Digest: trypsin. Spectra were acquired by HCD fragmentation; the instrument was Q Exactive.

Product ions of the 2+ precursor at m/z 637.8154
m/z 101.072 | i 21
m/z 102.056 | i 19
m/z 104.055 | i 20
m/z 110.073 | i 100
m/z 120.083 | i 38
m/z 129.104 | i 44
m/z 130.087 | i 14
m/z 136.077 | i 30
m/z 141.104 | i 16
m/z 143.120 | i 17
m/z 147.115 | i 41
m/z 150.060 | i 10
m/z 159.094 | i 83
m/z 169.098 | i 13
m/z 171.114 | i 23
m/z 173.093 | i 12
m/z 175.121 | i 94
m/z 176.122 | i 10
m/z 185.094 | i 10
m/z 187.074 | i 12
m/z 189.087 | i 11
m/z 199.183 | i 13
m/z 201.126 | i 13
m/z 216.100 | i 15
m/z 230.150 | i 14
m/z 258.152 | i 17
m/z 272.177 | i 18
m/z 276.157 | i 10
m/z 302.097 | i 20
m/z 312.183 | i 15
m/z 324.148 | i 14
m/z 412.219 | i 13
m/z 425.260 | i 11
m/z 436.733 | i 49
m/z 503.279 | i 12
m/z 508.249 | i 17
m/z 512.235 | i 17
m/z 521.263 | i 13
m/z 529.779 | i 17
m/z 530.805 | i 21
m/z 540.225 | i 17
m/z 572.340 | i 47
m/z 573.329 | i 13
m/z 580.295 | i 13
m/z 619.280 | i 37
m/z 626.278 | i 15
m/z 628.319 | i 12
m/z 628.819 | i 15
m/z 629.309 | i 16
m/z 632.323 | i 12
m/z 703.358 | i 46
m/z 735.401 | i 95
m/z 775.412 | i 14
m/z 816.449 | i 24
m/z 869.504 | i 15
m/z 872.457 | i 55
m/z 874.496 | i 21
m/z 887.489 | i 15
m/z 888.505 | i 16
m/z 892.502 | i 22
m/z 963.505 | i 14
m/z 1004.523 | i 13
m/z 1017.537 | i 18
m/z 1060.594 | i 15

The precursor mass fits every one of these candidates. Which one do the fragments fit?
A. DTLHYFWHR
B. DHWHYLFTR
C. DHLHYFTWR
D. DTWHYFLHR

D: DTWHYFLHR. The number of matched b and y ions is 4 for A, 2 for B, 2 for C and 10 for D.

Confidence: 99%
Assigned peaks: y1 (175.121); y2 (312.183); y3 (425.260); y4 (572.340); y5 (735.401); y6 (872.457); y6++ (436.733); y7++ (529.779); y8++ (580.295); b4 (540.225); y7-NH3++ (521.263); a2 (189.087); precursor-H2O++ (628.819); precursor-NH3++ (629.309); internal WH (324.148); imm. H (110.073); imm. F (120.083); imm. Y (136.077); imm. W (159.094)